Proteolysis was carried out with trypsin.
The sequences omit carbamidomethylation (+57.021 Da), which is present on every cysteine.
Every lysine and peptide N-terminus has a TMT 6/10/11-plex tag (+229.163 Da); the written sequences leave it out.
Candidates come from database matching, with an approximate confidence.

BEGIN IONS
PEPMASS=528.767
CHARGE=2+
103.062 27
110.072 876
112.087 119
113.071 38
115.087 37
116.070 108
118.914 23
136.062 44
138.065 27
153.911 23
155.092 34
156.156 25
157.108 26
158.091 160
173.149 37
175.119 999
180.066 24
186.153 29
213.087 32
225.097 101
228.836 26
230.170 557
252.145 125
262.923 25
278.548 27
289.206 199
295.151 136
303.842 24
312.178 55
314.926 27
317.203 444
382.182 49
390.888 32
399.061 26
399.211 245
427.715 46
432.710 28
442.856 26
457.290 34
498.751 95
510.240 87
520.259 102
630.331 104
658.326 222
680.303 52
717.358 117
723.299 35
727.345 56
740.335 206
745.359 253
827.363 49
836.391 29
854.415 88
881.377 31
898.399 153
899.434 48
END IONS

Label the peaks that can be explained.
175.119	y1 +R
312.178	y2 +H
399.211	y3 +S
740.335	y6 +PDE
317.203	b1 +S
658.326	b4 +PDE
745.359	b5 +S
157.108	y1-H2O
158.091	y1-NH3
295.151	y2-NH3
382.182	y3-NH3
510.240	y4-H2O
727.345	b5-H2O
432.710	b6-H2O++
289.206	a1
630.331	a4
520.259	prec-NH3++
213.087	internal PD
225.097	internal SH
110.072	imm. H
112.087	imm. R-NH3
230.170	tag ion

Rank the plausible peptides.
{"SPDESHR": "highly likely"}

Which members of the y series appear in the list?
y1, y2, y3 and y6.